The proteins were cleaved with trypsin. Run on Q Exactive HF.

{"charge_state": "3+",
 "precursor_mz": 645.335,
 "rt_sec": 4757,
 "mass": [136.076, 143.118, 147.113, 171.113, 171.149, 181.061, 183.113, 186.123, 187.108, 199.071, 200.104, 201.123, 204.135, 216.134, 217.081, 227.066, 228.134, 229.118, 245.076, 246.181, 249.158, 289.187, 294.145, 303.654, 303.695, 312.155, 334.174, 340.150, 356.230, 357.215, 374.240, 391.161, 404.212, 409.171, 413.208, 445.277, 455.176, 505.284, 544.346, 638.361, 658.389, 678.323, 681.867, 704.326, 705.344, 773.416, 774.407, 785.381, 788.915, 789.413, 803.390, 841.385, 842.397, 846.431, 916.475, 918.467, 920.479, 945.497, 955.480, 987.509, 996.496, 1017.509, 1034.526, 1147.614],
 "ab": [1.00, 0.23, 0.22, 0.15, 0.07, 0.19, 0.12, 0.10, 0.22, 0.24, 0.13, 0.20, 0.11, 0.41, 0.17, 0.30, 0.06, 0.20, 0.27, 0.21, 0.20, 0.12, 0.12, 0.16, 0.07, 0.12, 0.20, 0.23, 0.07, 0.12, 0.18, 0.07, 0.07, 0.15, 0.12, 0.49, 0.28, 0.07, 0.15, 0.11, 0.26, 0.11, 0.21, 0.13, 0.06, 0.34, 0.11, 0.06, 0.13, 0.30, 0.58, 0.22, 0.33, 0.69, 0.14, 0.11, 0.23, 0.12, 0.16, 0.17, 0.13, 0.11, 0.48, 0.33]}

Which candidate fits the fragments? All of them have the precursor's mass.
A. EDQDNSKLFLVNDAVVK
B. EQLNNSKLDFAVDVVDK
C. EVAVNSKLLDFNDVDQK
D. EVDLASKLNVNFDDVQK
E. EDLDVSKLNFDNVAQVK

Candidate E: EDLDVSKLNFDNVAQVK.

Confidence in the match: 0.99
Peak annotations: {"147.113": "y1", "217.081": "a2", "227.066": "b2-H2O", "245.076": "b2", "246.181": "y2", "340.150": "b3-H2O", "356.230": "y3-H2O", "357.215": "y3-NH3", "374.240": "y3", "445.277": "y4", "455.176": "b4-H2O", "544.346": "y5", "638.361": "y11^2+", "658.389": "y6", "681.867": "y12^2+", "773.416": "y7", "788.915": "y14^2+", "920.479": "y8", "996.496": "b9-H2O", "1017.509": "y9-NH3", "1034.526": "y9", "1147.614": "y10"}
Likely co-fragmented peptide: DFKPDTVIAVGGGSALDAAK (3+), giving y3 289.187, y4 404.212, b6 704.326, y9 789.413, b7 803.390, y10 846.431, b8 916.475, y11 945.497, b9 987.509